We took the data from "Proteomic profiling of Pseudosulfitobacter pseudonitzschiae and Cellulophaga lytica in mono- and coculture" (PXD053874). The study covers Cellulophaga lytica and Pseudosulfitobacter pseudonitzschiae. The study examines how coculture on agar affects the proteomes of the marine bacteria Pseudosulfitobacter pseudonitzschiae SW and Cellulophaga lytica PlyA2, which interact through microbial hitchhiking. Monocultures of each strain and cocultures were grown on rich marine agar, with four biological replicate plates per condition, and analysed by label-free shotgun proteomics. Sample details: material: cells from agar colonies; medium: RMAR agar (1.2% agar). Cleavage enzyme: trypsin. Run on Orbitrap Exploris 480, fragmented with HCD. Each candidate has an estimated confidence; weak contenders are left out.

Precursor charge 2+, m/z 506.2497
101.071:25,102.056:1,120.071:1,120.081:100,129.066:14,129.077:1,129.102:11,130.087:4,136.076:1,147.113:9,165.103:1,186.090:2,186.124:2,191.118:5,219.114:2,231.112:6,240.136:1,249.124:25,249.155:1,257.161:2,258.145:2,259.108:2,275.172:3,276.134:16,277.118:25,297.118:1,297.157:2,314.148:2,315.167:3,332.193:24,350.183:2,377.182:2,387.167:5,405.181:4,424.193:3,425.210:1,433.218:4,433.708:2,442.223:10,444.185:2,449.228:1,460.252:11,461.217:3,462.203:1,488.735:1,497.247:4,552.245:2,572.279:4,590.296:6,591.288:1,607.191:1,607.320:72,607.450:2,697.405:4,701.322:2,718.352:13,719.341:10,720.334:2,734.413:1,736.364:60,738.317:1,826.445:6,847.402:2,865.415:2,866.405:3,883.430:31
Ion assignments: {"101.071": "a2", "102.056": "immonium E", "120.081": "immonium F", "129.066": "b2", "129.102": "y1-H2O", "130.087": "y1-NH3", "147.113": "y1", "191.118": "int(AF-CO)", "219.114": "int(AF)", "249.124": "int(FE-CO)", "257.161": "y2-H2O", "258.145": "y2-NH3", "259.108": "int(FE-H2O)", "275.172": "y2", "276.134": "b3", "277.118": "int(FE)", "314.148": "int(QGQ)", "315.167": "y3-NH3", "332.193": "y3", "377.182": "a4", "387.167": "b4-H2O", "405.181": "b4", "433.218": "y7-H2O++", "433.708": "y7-NH3++", "442.223": "y7++", "460.252": "y4", "461.217": "int(FQGQ)", "497.247": "precursor-H2O++", "552.245": "b5", "590.296": "y5-NH3", "607.320": "y5", "718.352": "y6-H2O", "719.341": "y6-NH3", "736.364": "y6", "865.415": "y7-H2O", "866.405": "y7-NH3", "883.430": "y7"}
Top candidate: GAFEFQGQK (confidence 99%)
Modifications: none
Calculated mass: 1010.4821 Da
Error: +2.7 ppm
Cleavages seen: 7 of 8
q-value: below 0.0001
Protein match: L-glutamate gamma-semialdehyde dehydrogenase (Celly_0635, F0RB68)
Protein positions: 318-326
Measured neutral mass: 1010.485 Da
Order not fixed by the main ion series: G1-A2